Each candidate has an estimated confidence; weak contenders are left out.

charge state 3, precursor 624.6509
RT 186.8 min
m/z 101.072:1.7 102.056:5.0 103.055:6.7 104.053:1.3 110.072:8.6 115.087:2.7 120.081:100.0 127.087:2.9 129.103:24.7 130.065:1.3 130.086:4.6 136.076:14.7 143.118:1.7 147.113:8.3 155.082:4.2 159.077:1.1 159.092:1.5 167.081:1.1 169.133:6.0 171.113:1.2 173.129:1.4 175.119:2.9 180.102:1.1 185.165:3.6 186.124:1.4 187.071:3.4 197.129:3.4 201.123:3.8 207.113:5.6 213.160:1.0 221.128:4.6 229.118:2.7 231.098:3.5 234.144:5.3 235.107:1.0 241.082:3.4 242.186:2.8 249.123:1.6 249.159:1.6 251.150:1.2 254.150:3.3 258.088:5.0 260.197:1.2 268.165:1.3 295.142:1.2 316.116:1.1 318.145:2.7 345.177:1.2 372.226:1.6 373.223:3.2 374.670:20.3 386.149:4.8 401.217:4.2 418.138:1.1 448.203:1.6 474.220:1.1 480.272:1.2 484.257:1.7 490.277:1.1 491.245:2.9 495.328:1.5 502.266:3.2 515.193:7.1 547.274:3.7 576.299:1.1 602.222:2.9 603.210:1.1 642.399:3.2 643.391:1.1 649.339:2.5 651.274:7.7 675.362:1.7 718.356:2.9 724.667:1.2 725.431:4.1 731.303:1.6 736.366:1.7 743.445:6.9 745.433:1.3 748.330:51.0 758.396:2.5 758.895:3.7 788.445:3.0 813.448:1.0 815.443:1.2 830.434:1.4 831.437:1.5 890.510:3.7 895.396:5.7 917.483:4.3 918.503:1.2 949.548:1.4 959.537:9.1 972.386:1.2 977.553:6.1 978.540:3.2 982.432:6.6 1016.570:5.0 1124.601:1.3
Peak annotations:
147.11 y1 +K
234.14 y2 +S
491.25 y4 +QQ[+0.9840]
651.27 y5 +C[+57.0215]
748.33 y6 +P
374.67 y6^2
895.40 y7 +F
448.20 y7^2
982.43 y8 +S
242.19 b2 +KL
495.33 b5 +PVG
642.40 b6 +F
743.45 b7 +T
372.23 b7^2
890.51 b8 +F
977.55 b9 +S
1124.60 b10 +F
129.10 y1-H2O
130.09 y1-NH3
345.18 y3-H2O
474.22 y4-NH3
731.30 y6-NH3
725.43 b7-H2O
959.54 b9-H2O
480.27 b9-H2O^2
949.55 a9
169.13 int PV-CO
197.13 int PV
207.11 int FS-CO
221.13 int FT-CO
235.11 int FS
249.12 int FT
254.15 int PVG
386.15 int PC[+57.0215]Q
401.22 int PVGF
418.14 int C[+57.0215]QQ[+0.9840]
502.27 int PVGFT
515.19 int PC[+57.0215]QQ[+0.9840]
602.22 int PC[+57.0215]QQ[+0.9840]S
649.34 int PVGFTF
101.07 imm(Q)
120.08 imm(F)
Match: KLPVGFTFSFPC[+57.0215]QQ[+0.9840]SK (prob. 0.70); alternatively KLPVGFTFSFPC[+57.0215]Q[+0.9840]QSK (prob. 0.25)
Protein match: Hexokinase-1 (HK1, P19367)
Protein's organism: Homo sapiens

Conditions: Sample: Homo sapiens. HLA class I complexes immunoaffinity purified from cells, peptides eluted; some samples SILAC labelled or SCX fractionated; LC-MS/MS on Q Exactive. Sample details: material: cells; extract: HLA class I bound peptides (immunoprecipitation); fraction: SCX fraction 3. The data were collected using HCD fragmentation.